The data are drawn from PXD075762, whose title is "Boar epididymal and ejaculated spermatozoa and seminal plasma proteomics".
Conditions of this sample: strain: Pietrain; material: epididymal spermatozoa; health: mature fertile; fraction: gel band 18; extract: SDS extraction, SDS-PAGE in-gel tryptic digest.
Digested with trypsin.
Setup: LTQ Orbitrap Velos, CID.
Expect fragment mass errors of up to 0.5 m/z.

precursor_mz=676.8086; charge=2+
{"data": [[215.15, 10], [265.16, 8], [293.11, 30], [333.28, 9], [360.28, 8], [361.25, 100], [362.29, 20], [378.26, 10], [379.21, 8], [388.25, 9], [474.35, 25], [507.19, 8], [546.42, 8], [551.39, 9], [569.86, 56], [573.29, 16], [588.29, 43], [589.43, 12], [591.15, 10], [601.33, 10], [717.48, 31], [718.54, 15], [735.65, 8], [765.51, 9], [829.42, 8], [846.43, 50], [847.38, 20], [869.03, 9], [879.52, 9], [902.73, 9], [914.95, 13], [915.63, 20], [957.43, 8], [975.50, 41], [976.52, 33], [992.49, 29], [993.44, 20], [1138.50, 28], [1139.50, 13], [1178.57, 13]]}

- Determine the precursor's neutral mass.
  It is 1351.603 Da, since (m/z − 1.00728) × 2 gives that value.

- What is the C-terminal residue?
  R, arginine.

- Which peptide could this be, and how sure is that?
  1) DVYEEENIWR: 99%

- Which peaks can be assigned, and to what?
  215.15 b2, 360.28 b3-H2O, 361.25 y2, 362.29 y2 M+1, 378.26 b3, 474.35 y3, 507.19 b4, 569.86 y8^2, 588.29 y4, 589.43 y4 M+1, 717.48 y5, 718.54 y5 M+1, 829.42 y6-NH3, 846.43 y6, 847.38 y6 M+1, 879.52 b7, 957.43 y7-H2O, 975.50 y7, 992.49 b8, 993.44 b8 M+1, 1138.50 y8, 1139.50 y8 M+1, 1178.57 b9

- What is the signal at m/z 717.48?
  The peak at m/z 717.48 is y5: the last 5 residues (ENIWR), charge 1+.

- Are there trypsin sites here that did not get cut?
  Count: 0.

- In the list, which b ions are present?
  b2, b3, b4, b7, b8 and b9.